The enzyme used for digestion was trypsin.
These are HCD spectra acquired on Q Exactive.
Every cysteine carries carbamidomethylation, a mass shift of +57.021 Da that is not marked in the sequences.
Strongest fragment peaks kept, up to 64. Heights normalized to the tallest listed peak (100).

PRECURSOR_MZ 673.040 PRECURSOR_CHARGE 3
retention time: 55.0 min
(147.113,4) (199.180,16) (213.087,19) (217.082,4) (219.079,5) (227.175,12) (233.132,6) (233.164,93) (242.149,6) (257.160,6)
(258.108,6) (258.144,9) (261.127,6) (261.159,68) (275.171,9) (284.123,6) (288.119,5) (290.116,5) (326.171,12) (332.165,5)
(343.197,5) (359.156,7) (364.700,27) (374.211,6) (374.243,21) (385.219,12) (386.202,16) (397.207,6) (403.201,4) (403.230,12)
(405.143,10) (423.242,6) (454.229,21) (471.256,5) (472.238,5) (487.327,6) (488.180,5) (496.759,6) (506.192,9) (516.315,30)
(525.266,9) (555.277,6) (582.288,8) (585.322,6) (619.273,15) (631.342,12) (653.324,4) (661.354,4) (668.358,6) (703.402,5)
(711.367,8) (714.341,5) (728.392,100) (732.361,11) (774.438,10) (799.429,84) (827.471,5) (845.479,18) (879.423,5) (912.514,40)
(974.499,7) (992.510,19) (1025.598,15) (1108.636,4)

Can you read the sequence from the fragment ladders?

The neutral mass of the precursor (m/z 673.040, 3+) is 2016.098 Da.

y series, C-terminal residue first, counted from water plus a proton (19.018):
y1 147.113: +128.095 = K
y2 275.171: +128.058 = Q
y3 403.230: +128.059 = Q
y4 516.315: +113.085 = L/I
y5 631.342: +115.027 = D
y6 728.392: +97.050 = P
y7 799.429: +71.037 = A
y8 912.514: +113.085 = L/I
y9 1025.598: +113.084 = L/I
How far from the last y ion to MH+? 991.51 = an unresolved gap

With a proton (1.007) as the starting point, the b ladder from the N-terminus reads:
b2 261.159: +260.152 = a mass that would fit F + L/I
b3 374.243: +113.084 = L/I
b4 487.327: +113.084 = L/I
b6 703.402: +216.075 = a mass that would fit D + T, or E + S
b7 774.438: +71.036 = A
b8 845.479: +71.041 = A
b9 992.510: +147.031 = M(+15.99)

Together the steps give <gap 260.152>LL<gap 216.075>AAM(+15.99)LLAPDLQQK, with each open stretch written as its mass. L stands for leucine or isoleucine, which have the same mass.

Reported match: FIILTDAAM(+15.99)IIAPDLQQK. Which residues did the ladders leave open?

- FI: calculated 260.152, observed 260.152
- TD: calculated 216.075, observed 216.075
Total: 2016.097 Da calculated, 2016.098 Da from the precursor.

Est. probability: 99%
Assigned peaks: 728.392 y6 | 233.164 a2 | 799.429 y7 | 261.159 b2 | 912.514 y8 | 516.315 y4 | 364.700 y6²⁺ | 454.229 int. PDLQ | 374.243 b3 | 213.087 int. PD | 992.510 b9 | 845.479 b8 | 386.202 y3-NH3 | 199.180 int. II-CO | 1025.598 y9 | 403.230 y3 | 326.171 int. PDL | 631.342 y5 | 385.219 y3-H2O | 227.175 int. II | 405.143 int. DAAM(+15.99) | 774.438 b7 | 258.144 y2-NH3 | 275.171 y2 | 582.288 int. PDLQQ | 711.367 y6-NH3 | 359.156 int. TDAA | 974.499 b9-H2O | 233.132 int. M(+15.99)I-CO | 397.207 int. IAPD | 284.123 int. APD | 257.160 y2-H2O | 258.108 int. DAA | 242.149 int. LQ | 261.127 int. M(+15.99)I | 374.211 int. M(+15.99)II | 487.327 b4 | 219.079 int. AM(+15.99) | 703.402 b6 | 288.119 int. TDA | 290.116 int. AAM(+15.99) | 332.165 int. AM(+15.99)I | 827.471 b8-H2O | 217.082 int. TD | 1108.636 y10-CH4SO | 147.113 y1 | 403.201 int. AAM(+15.99)I